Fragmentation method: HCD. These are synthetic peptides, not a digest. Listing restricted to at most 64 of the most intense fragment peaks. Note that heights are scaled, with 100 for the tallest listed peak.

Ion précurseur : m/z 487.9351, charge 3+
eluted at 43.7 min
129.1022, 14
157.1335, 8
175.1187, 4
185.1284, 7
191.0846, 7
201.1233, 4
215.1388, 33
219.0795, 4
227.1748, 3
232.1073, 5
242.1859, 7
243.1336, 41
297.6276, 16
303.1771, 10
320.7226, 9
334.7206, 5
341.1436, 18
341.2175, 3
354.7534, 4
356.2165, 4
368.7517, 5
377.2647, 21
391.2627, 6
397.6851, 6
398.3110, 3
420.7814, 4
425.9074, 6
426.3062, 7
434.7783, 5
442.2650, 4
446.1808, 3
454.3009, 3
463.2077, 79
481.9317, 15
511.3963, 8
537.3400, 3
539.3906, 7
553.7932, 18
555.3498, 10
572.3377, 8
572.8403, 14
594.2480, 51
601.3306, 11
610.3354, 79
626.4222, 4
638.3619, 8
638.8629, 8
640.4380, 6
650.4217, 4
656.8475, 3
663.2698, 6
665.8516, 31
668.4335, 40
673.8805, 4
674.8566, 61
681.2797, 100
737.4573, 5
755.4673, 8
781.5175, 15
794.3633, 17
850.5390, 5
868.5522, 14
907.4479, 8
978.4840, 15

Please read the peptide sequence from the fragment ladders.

Precursor m/z = 487.9351, charge = 3+, neutral mass = 1460.783 Da.

y series, read from the C-terminus, beginning at water plus a proton (19.018):
y1 175.1187: +156.1009 = R
y2 303.1771: +128.0584 = Q
y3 463.2077: +160.0306 = C(+57.02)
y4 594.2480: +131.0403 = M
y5 681.2797: +87.0317 = S
y6 794.3633: +113.0836 = L/I
y7 907.4479: +113.0846 = L/I
y8 978.4840: +71.0361 = A
The last y ion falls 483.31 short of MH+, which corresponds to an open gap

Series: b; read from: N-terminus; start: a proton (1.007):
b2 243.1336: +242.1263 = a gap that fits E + L/I, or K + N (order open)
b3 356.2165: +113.0829 = L/I
b5 555.3498: +199.1333 = a gap that fits A + K (order open)
b6 668.4335: +113.0837 = L/I
b7 781.5175: +113.0840 = L/I
b8 868.5522: +87.0347 = S

The complement of y 978.4840 lies 128.10 from b 356.2165: K

That gives {242.1263}LKALLSMC(cam)QR; these steps do not settle the rest. L stands for leucine or isoleucine, which have the same mass.

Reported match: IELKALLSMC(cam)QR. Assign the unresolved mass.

- IE: calculated 242.127, observed 242.1263
Whole peptide: calculated 1460.784 Da, measured 1460.783.

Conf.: very high
Interpreted peaks:
157.13	int. AL-CO
175.12	y1
185.13	int. AL
191.08	int. SM-CO
201.12	int. LS
215.14	a2
219.08	int. SM
227.17	int. LL
232.11	y3++
242.19	int. LK
243.13	b2
297.63	y4++
303.18	y2
334.72	b6++
341.14	y5++
356.22	b3
391.26	b7++
397.69	y6++
426.31	int. LKAL
434.78	b8++
442.27	int. ELKA
446.18	y3-NH3
463.21	y3
481.93	prec-H2O+++
537.34	b5-H2O
553.79	y9++
555.35	b5
594.25	y4
601.33	y10-H2O++
610.34	y10++
640.44	a6
650.42	b6-H2O
663.27	y5-H2O
665.85	y11-H2O++
668.43	b6
674.86	y11++
681.28	y5
781.52	b7
794.36	y6
850.54	b8-H2O
868.55	b8
907.45	y7
978.48	y8